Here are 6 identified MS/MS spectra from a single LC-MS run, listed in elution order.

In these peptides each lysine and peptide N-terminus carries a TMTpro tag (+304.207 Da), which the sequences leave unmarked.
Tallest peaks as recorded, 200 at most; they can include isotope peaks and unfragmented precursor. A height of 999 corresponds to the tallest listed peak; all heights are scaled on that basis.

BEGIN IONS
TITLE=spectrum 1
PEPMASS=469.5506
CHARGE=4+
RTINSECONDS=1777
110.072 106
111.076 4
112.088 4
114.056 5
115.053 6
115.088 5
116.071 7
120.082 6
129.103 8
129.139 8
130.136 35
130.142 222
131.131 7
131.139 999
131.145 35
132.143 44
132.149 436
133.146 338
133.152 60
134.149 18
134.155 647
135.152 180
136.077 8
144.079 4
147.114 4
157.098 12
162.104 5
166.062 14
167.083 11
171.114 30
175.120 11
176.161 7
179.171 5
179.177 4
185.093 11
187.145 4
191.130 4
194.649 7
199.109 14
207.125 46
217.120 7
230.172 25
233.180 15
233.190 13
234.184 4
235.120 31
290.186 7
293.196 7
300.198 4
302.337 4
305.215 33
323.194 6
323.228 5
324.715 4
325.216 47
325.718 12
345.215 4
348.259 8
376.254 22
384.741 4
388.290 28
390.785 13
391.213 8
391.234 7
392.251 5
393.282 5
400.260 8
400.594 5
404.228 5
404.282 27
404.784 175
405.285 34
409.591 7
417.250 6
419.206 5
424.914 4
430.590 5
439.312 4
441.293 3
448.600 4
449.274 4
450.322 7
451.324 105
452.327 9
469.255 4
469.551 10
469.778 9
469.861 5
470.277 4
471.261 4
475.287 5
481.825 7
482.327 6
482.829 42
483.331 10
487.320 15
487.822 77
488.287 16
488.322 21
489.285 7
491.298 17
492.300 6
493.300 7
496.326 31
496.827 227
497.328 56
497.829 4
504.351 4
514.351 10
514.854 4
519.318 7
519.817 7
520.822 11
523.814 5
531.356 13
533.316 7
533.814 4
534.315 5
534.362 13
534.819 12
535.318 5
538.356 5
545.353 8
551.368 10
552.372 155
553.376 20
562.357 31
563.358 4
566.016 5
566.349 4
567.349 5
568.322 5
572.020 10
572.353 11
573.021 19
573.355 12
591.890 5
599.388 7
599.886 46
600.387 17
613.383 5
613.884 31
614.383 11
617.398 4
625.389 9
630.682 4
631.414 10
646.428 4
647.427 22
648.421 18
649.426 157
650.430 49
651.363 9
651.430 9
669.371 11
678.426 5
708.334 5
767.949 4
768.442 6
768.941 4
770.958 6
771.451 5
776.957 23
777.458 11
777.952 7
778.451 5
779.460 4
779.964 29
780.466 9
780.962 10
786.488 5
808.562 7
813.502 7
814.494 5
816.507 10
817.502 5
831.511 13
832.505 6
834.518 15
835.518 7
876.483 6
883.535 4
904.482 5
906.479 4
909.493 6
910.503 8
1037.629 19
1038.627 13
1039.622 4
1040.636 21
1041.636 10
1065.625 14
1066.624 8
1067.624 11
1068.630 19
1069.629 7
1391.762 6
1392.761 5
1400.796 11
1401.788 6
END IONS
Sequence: AKPSPHPTK
Probability: 99%
Lower-ranked matches: nothing close
Assignments:
mz,ion
110.072,imm H
111.076,imm H iso1
129.139,tag reporter
130.136,tag reporter
130.142,tag reporter
131.131,tag reporter
131.139,tag reporter
131.145,tag reporter
132.143,tag reporter
132.149,tag reporter
133.146,tag reporter
133.152,tag reporter
134.149,tag reporter
134.155,tag reporter
135.152,tag reporter
157.098,PS-CO internal
167.083,PS-H2O internal
171.114,PT-CO internal
185.093,PS internal
199.109,PT internal
207.125,PH-CO internal
235.120,PH internal
305.215,intact tag
325.216,y3++
325.718,y3++ iso1
348.259,a1+
376.254,b1+
384.741,y4-H2O++
404.784,b2++
405.285,b2++ iso1
409.591,b6+++
419.206,PSPH internal
451.324,y1+
452.327,y1+ iso1
469.551,precursor++++
487.822,b4-H2O++
488.322,b4-H2O++ iso1
496.827,b4++
497.328,b4++ iso1
497.829,b4++ iso2
534.362,y2-H2O+
545.353,b5++
552.372,y2+
553.376,y2+ iso1
599.388,KPS-H2O internal
613.884,b6++
614.383,b6++ iso1
617.398,KPS internal
631.414,y3-H2O+
649.426,y3+
650.430,y3+ iso1
651.430,y3+ iso2
786.488,y4+
808.562,b2+
883.535,y5+
1067.624,y7+

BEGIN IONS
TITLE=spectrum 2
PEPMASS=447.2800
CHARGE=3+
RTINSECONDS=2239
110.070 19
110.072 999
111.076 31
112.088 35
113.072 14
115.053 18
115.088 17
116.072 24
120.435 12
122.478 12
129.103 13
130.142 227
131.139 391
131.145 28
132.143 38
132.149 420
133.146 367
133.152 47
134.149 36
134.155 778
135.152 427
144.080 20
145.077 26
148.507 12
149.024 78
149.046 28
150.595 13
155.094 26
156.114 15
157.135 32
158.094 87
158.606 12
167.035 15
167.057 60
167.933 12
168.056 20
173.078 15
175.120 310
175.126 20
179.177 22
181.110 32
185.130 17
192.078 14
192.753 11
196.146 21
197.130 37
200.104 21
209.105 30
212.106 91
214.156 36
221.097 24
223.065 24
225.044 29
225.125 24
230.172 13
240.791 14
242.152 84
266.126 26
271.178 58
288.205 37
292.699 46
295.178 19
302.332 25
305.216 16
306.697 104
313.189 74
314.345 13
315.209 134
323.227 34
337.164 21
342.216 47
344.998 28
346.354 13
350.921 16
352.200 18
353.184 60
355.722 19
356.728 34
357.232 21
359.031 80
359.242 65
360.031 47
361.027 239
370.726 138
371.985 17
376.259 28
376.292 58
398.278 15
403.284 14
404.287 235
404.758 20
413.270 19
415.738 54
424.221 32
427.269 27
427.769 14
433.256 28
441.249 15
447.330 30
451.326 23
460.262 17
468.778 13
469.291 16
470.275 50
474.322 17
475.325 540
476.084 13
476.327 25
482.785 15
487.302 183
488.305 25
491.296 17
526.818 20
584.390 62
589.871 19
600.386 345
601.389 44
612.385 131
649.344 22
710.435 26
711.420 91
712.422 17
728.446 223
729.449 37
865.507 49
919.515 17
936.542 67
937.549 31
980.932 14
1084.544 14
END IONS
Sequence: VAHQLQALR
Probability: 99%
Lower-ranked matches: nothing close
Assignments:
mz,ion
110.072,imm H
111.076,imm H iso1
112.088,imm R-NH3
130.142,tag reporter
131.139,tag reporter
131.145,tag reporter
132.143,tag reporter
132.149,tag reporter
133.146,tag reporter
133.152,tag reporter
134.149,tag reporter
134.155,tag reporter
135.152,tag reporter
157.135,AL-CO internal
158.094,y1-NH3+
175.120,y1+
181.110,AH-CO internal
185.130,AL internal
200.104,QA internal
209.105,AH internal
214.156,QL-CO internal
242.152,QL internal
266.126,HQ internal
271.178,y2-NH3+
288.205,y2+
305.216,intact tag
306.697,b3++
313.189,LQA internal
337.164,AHQ internal
342.216,y3-NH3+
359.242,y3+
370.726,b4++
376.292,a1+
404.287,b1+
427.269,b5++
427.769,b5++ iso1
433.256,y7++
441.249,QLQA internal
460.262,y8-NH3++
468.778,y8++
469.291,y4-H2O+
470.275,y4-NH3+
475.325,b2+
476.327,b2+ iso1
482.785,b6-NH3++
487.302,y4+
488.305,y4+ iso1
491.296,b6++
526.818,b7++
584.390,a3+
600.386,y5+
601.389,y5+ iso1
612.385,b3+
711.420,y6-NH3+
712.422,y6-NH3+ iso1
728.446,y6+
729.449,y6+ iso1
865.507,y7+
919.515,y8-NH3+
936.542,y8+
937.549,y8+ iso1

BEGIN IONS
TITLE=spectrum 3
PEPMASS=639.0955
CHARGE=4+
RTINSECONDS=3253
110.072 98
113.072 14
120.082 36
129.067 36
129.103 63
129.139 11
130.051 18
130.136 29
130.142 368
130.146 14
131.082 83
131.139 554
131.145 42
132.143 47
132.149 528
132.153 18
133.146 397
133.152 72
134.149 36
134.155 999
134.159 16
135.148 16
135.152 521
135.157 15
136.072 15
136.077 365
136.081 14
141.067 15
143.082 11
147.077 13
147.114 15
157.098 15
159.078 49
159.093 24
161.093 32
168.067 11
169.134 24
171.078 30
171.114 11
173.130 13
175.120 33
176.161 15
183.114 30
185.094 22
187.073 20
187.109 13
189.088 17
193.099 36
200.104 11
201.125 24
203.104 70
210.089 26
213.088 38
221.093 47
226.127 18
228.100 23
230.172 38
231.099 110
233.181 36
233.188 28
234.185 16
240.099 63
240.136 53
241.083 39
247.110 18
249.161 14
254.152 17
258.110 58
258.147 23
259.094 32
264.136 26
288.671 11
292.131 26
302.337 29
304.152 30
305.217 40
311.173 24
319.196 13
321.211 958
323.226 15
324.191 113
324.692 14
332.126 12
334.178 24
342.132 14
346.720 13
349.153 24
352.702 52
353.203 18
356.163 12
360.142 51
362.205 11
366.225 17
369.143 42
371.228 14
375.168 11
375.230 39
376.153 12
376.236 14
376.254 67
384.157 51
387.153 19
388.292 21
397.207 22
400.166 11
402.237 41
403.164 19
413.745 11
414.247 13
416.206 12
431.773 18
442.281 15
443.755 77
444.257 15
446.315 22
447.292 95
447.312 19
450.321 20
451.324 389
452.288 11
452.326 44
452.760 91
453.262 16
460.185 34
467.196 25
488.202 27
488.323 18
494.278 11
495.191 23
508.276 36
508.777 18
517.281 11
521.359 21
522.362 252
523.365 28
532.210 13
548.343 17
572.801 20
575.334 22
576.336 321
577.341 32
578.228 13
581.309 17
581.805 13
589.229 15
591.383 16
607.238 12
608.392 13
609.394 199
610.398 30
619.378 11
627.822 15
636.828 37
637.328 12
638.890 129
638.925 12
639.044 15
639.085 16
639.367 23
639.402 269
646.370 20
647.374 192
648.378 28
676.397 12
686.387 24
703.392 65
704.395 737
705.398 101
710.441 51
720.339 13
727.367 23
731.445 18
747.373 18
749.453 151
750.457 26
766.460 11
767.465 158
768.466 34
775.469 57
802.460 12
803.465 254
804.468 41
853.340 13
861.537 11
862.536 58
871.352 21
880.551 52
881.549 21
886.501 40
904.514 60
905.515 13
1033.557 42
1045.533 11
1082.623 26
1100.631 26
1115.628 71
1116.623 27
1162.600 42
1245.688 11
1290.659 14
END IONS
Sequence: AAEAGVTEEQYGYLGTSAK
Probability: 99%
Lower-ranked matches: nothing close
Assignments:
mz,ion
129.067,AG internal
129.103,GV-CO internal
129.139,tag reporter
130.136,tag reporter
130.142,tag reporter
130.146,tag reporter
131.082,GT-CO internal
131.139,tag reporter
131.145,tag reporter
132.143,tag reporter
132.149,tag reporter
132.153,tag reporter
133.146,tag reporter
133.152,tag reporter
134.149,tag reporter
134.155,tag reporter
134.159,tag reporter
135.148,tag reporter
135.152,tag reporter
135.157,tag reporter
136.077,imm Y
141.067,GT-H2O internal
157.098,GV internal
159.078,GT internal
161.093,TS-CO internal
171.078,TS-H2O internal
171.114,LG internal
173.130,VT-CO internal
183.114,VT-H2O internal
189.088,TS internal
193.099,YG-CO internal
201.125,VT internal
203.104,TE-CO internal
213.088,TE-H2O internal
221.093,YG internal
231.099,TE internal
240.099,EQ-H2O internal
240.136,GVT-H2O internal
241.083,EE-H2O internal
258.110,EQ internal
258.147,GVT internal
259.094,EE internal
264.136,QY-CO internal
292.131,QY internal
305.217,intact tag
334.178,GYL internal
342.132,TEE-H2O internal
346.720,y4-H2O++
349.153,QYG internal
360.142,TEE internal
369.143,EEQ-H2O internal
375.230,y5-H2O++
376.254,b1+
384.157,YGY internal
387.153,EEQ internal
431.773,y6-H2O++
447.292,b2+
451.324,y1+
452.326,y1+ iso1
488.202,TEEQ internal
522.362,y2+
523.365,y2+ iso1
548.343,a3+
576.336,b3+
577.341,b3+ iso1
591.383,y3-H2O+
609.394,y3+
610.398,y3+ iso1
619.378,a4+
647.374,b4+
648.378,b4+ iso1
676.397,a5+
686.387,b5-H2O+
704.395,b5+
705.398,b5+ iso1
710.441,y4+
749.453,y5-H2O+
750.457,y5-H2O+ iso1
767.465,y5+
768.466,y5+ iso1
775.469,a6+
803.465,b6+
804.468,b6+ iso1
862.536,y6-H2O+
880.551,y6+
881.549,y6+ iso1
886.501,b7-H2O+
904.514,b7+
905.515,b7+ iso1
1033.557,b8+
1045.533,y17-NH3++
1082.623,y8-H2O+
1100.631,y8+
1162.600,b9+
1245.688,y9-H2O+
1290.659,b10+

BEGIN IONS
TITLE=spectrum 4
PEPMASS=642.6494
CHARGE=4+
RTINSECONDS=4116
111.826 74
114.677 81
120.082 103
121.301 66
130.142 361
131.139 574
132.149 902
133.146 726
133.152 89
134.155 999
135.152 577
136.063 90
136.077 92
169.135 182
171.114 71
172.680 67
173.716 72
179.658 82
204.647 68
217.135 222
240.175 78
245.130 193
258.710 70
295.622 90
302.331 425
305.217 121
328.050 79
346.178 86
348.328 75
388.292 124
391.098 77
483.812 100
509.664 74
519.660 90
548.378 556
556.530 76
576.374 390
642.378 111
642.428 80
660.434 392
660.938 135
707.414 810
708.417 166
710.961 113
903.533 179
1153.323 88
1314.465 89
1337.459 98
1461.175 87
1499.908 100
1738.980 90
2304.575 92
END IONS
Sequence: LSAMPVPFTPELKPK
Probability: 90%
Lower-ranked matches: nothing close
Assignments:
mz,ion
120.082,imm F
130.142,tag reporter
131.139,tag reporter
132.149,tag reporter
133.146,tag reporter
133.152,tag reporter
134.155,tag reporter
135.152,tag reporter
217.135,PF-CO internal
245.130,PF internal
305.217,intact tag
346.178,PFT internal
548.378,y2+
576.374,b3+
660.434,y6++
660.938,y6++ iso1
707.414,b4+
708.417,b4+ iso1
710.961,y7++
903.533,b6+

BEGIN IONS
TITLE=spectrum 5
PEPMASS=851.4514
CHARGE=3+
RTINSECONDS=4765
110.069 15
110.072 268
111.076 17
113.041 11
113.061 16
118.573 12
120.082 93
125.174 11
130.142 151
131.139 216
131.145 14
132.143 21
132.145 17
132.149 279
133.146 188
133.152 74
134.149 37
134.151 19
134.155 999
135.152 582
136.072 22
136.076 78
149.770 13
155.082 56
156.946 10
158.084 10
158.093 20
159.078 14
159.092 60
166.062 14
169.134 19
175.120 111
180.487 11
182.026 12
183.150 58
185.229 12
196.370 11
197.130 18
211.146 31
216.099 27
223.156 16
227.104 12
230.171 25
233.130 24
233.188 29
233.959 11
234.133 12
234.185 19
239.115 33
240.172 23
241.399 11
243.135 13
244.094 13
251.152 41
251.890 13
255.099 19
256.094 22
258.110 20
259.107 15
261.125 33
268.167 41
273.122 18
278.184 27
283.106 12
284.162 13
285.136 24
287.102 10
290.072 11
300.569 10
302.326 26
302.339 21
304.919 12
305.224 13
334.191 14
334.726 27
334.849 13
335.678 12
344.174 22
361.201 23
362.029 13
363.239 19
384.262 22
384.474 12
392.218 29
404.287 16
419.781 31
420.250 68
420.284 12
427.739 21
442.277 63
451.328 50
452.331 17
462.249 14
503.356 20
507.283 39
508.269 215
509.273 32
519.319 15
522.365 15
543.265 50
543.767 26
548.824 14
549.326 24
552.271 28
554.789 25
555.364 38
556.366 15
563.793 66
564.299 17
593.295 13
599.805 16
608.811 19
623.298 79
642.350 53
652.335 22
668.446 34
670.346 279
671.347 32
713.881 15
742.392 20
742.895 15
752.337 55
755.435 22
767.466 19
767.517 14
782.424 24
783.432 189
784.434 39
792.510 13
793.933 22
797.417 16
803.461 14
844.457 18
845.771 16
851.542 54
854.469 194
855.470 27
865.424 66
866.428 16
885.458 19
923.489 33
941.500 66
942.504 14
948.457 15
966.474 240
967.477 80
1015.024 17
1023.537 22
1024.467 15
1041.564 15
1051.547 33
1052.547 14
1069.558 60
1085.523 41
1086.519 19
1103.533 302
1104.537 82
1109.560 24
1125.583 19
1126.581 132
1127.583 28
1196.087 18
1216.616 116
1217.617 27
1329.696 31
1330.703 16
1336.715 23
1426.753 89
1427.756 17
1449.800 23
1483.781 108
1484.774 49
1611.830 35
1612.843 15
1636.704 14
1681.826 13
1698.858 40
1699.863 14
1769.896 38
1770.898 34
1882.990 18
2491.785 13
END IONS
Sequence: DSYIASQGPLLHTIEDFWR
Probability: 99%
Lower-ranked matches: nothing close
Assignments:
mz,ion
110.072,imm H
111.076,imm H iso1
120.082,imm F
130.142,tag reporter
131.139,tag reporter
131.145,tag reporter
132.143,tag reporter
132.145,tag reporter
132.149,tag reporter
133.146,tag reporter
133.152,tag reporter
134.149,tag reporter
134.151,tag reporter
134.155,tag reporter
135.152,tag reporter
136.076,imm Y
155.082,GP internal
158.093,y1-NH3+
159.078,AS internal
159.092,imm W
175.120,y1+
183.150,PL-CO internal
211.146,PL internal
216.099,SQ internal
223.156,LH-CO internal
239.115,HT internal
243.135,IE internal
251.152,LH internal
268.167,GPL internal
273.122,SQG internal
344.174,y2-NH3+
361.201,y2+
420.250,b1+
507.283,b2+
508.269,y3+
509.273,y3+ iso1
543.265,y8-H2O++
543.767,y8-H2O++ iso1
552.271,y8++
599.805,y9-H2O++
608.811,y9++
623.298,y4+
642.350,a3+
652.335,b3-H2O+
670.346,b3+
671.347,b3+ iso1
713.881,y11++
742.392,y12++
742.895,y12++ iso1
752.337,y5+
755.435,a4+
783.432,b4+
784.434,b4+ iso1
793.933,b12++
797.417,y13-H2O++
844.457,b13++
845.771,precursor-NH3+++
854.469,b5+
855.470,b5+ iso1
865.424,y6+
866.428,y6+ iso1
885.458,y15++
923.489,b6-H2O+
941.500,b6+
942.504,b6+ iso1
948.457,y7-H2O+
966.474,y7+
967.477,y7+ iso1
1015.024,y17-NH3++
1023.537,y17++
1041.564,a7+
1051.547,b7-H2O+
1052.547,b7-H2O+ iso1
1069.558,b7+
1085.523,y8-H2O+
1086.519,y8-H2O+ iso1
1103.533,y8+
1104.537,y8+ iso1
1109.560,b8-NH3+
1126.581,b8+
1127.583,b8+ iso1
1216.616,y9+
1217.617,y9+ iso1
1329.696,y10+
1330.703,y10+ iso1
1336.715,b10+
1426.753,y11+
1427.756,y11+ iso1
1449.800,b11+
1483.781,y12+
1484.774,y12+ iso1
1611.830,y13+
1612.843,y13+ iso1
1681.826,y14-NH3+
1698.858,y14+
1699.863,y14+ iso1
1769.896,y15+
1770.898,y15+ iso1
1882.990,y16+

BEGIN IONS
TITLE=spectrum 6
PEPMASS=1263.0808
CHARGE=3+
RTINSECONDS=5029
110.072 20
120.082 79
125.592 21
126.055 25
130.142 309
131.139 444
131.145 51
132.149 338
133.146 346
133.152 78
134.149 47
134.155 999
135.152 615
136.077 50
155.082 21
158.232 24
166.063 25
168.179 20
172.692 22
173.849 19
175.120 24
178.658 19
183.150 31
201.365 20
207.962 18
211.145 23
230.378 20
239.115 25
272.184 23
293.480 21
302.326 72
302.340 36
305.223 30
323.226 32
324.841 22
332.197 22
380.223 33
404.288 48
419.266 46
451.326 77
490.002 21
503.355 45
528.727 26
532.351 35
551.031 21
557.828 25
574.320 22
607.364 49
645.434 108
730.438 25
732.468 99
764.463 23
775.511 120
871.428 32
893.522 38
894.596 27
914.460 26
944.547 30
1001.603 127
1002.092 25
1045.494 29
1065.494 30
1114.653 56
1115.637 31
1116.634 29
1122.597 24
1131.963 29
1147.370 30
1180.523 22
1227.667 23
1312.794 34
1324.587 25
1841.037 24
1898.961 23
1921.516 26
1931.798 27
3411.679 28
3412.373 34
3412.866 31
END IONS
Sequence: NLISPDLGVVFLNVPENLKDPEPNIK
Probability: 90%
Lower-ranked matches: nothing close
Assignments:
mz,ion
120.082,imm F
130.142,tag reporter
131.139,tag reporter
131.145,tag reporter
132.149,tag reporter
133.146,tag reporter
133.152,tag reporter
134.149,tag reporter
134.155,tag reporter
135.152,tag reporter
419.266,b1+
451.326,y1+
532.351,b2+
645.434,b3+
732.468,b4+
775.511,y4+
944.547,b6+
1001.603,y6+
1114.653,b8+
1312.794,b10+

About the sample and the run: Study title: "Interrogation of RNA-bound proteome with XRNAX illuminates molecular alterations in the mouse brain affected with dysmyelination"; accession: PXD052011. The sample comes from Mus musculus. Sample details: material: whole brain. Enzymatic digestion was performed using trypsin. Spectra were recorded on Q Exactive HF-X using HCD fragmentation.